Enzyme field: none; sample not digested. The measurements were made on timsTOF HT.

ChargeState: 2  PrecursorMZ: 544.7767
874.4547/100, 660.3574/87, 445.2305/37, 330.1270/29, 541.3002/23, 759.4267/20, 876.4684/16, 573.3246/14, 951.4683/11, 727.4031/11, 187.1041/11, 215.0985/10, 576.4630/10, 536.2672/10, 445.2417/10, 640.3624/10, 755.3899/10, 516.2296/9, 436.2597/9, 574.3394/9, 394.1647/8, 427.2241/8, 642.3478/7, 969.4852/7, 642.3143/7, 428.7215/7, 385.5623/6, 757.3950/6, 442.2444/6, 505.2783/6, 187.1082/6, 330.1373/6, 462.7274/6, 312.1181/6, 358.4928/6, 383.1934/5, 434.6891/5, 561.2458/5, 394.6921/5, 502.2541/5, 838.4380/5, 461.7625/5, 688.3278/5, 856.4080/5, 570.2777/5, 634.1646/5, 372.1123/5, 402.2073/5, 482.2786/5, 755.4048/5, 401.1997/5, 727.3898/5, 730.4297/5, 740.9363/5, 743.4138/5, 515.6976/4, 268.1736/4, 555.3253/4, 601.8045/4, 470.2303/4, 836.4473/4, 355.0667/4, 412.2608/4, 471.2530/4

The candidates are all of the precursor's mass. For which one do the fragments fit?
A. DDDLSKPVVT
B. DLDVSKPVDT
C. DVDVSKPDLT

C (DVDVSKPDLT). Matched ions (b and y): 1 for A, 2 for B and 9 for C.

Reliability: 0.99
Assignments: 874.4547: y8 | 660.3574: y6 | 445.2305: y4 | 330.1270: b3 | 759.4267: y7 | 573.3246: y5 | 951.4683: b9-H2O | 536.2672: precursor-NH3^2+ | 516.2296: b5 | 427.2241: y4-H2O | 642.3478: y6-H2O | 969.4852: b9 | 428.7215: y8-H2O^2+ | 187.1082: a2 | 312.1181: b3-H2O | 856.4080: b8